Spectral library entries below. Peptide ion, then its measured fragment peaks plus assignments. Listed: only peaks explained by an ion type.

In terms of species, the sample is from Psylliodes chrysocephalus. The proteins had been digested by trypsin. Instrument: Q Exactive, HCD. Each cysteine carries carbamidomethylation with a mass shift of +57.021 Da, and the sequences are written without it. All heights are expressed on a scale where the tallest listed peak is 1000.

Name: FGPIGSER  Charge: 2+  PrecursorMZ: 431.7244
[715.378,25] [y7];
[658.346,27] [y6];
[561.300,78] [y5];
[448.215,284] [y4];
[358.189,27] [y7²⁺];
[329.679,418] [y6²⁺];
[205.099,133] [b2];
[177.102,25] [a2];
[175.119,182] [y1];
[120.081,412] [immonium F];
[102.055,27] [immonium E];
[86.097,1000] [immonium L/I];
[84.045,71] [immonium E-H2O];
[70.066,710] [immonium P];
[60.045,28] [immonium S]
Probability: 95%